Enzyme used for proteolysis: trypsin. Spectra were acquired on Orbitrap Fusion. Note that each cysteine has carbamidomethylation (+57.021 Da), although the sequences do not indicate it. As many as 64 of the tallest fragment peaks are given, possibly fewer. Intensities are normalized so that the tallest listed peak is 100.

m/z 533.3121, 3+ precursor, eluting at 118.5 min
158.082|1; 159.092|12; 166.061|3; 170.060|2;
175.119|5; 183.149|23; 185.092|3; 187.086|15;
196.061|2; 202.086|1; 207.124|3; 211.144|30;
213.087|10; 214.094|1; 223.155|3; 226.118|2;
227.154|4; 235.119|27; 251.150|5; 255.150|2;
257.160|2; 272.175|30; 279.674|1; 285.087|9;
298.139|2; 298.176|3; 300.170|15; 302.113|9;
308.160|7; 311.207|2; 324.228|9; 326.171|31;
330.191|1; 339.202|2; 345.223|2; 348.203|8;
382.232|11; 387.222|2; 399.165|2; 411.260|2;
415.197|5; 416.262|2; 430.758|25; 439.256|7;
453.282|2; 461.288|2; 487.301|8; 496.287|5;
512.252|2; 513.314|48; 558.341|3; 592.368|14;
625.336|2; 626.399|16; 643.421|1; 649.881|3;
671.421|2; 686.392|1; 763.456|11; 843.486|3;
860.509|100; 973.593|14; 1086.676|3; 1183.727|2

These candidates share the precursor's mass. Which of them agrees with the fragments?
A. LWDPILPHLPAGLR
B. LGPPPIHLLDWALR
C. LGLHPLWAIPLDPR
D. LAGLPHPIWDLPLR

It's A: LWDPILPHLPAGLR. A count of matched b and y ions gives 20 for A, 2 for B, 2 for C and 2 for D.

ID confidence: very strong, 99%
Peak assignments: imm. W at 159.092, y1 at 175.119, internal PI-CO at 183.149, internal DP-CO at 185.092, internal PH-CO at 207.124, internal PI at 211.144, internal DP at 213.087, internal HL-CO at 223.155, internal PAG at 226.118, internal PH at 235.119, internal HL at 251.150, y5++ at 257.160, a2 at 272.175, b2 at 300.170, internal WD at 302.113, internal PIL at 324.228, internal DPI at 326.171, internal LPAG at 339.202, y3 at 345.223, internal LPH at 348.203, y7++ at 382.232, internal WDP at 399.165, b3 at 415.197, y4 at 416.262, y8++ at 430.758, internal DPIL at 439.256, internal ILPH at 461.288, y9++ at 487.301, y5-NH3 at 496.287, b4 at 512.252, y5 at 513.314, internal PILPH at 558.341, y11++ at 592.368, b5 at 625.336, y6 at 626.399, y12++ at 649.881, internal PILPHL at 671.421, y7 at 763.456, y8-NH3 at 843.486, y8 at 860.509, y9 at 973.593, y10 at 1086.676, y11 at 1183.727